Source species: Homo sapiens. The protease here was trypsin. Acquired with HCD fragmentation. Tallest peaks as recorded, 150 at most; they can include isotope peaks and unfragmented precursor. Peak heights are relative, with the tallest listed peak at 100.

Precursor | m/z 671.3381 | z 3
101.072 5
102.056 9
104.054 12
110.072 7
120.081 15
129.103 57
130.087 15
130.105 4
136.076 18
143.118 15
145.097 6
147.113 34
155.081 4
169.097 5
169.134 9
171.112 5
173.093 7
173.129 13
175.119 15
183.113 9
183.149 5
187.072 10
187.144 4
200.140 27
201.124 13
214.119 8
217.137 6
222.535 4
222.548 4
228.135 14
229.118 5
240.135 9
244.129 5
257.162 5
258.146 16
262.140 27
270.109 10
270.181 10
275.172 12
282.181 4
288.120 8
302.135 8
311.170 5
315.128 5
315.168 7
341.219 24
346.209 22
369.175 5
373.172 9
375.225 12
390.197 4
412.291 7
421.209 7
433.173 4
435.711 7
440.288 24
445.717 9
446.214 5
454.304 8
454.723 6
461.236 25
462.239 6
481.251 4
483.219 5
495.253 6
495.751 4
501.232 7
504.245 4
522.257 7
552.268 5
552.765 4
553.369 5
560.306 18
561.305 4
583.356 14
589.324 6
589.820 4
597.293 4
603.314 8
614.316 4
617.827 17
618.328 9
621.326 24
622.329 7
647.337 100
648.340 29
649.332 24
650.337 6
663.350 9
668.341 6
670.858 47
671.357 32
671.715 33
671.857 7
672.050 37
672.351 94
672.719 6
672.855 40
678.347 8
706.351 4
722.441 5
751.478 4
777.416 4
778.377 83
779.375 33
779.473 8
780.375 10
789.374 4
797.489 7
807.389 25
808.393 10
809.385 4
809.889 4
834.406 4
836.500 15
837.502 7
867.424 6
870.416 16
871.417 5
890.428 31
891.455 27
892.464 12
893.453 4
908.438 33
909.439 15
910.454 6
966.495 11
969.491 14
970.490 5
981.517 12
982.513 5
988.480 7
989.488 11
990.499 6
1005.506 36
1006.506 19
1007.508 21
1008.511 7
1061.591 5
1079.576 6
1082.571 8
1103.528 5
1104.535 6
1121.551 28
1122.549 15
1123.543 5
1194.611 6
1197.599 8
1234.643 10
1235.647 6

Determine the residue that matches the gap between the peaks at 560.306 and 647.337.
It works out to 87.031, which fits serine (S) (residue mass 87.032).

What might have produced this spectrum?
KEYTVGETVNLMSVDAQK
Est. probability: 99%

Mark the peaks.
101.072 immonium Q, 102.056 immonium E, 104.054 immonium M, 129.103 y1-18, 130.087 y1-17, 130.105 y1-18 13C, 136.076 immonium Y, 147.113 y1, 173.129 internal-TV-28, 183.113 internal-TV-18, 187.072 internal-GE, 200.140 internal-NL-28, 201.124 internal-TV, 214.119 internal-VN, 228.135 internal-NL, 240.135 b2-18, 257.162 y2-18, 258.146 b2, 270.109 internal-GET-18, 275.172 y2, 288.120 internal-GET, 302.135 internal-SVD, 311.170 b5(2+), 315.128 internal-DAQ, 315.168 y6-18(2+), 346.209 y3, 373.172 internal-SVDA, 421.209 b3, 433.173 internal-MSVD, 445.717 b8-18(2+), 446.214 b8-18(2+) 13C, 454.723 b8(2+), 461.236 y4, 462.239 y4 13C, 495.253 b9-18(2+), 495.751 b9-18(2+) 13C, 504.245 b4-18, 522.257 b4, 552.268 b10-18(2+), 552.765 b10-18(2+) 13C, 560.306 y5, 561.305 y5 13C, 603.314 y11(2+), 621.326 b5, 622.329 b5 13C, 647.337 y6, 648.340 y6 13C, 678.347 b6, 778.377 y7, 779.375 y7 13C, 780.375 y7 13C2, 789.374 b7-18, 807.389 b7, 808.393 b7 13C, 890.428 b8-18, 891.455 y8, 892.464 y8 13C, 908.438 b8, 909.439 b8 13C, 988.480 y9-17, 989.488 b9-18, 990.499 b9-18 13C, 1005.506 y9, 1006.506 p(2+), 1007.508 b9, 1008.511 b9 13C, 1121.551 b10, 1122.549 b10 13C, 1123.543 b10 13C2, 1234.643 b11, 1235.647 b11 13C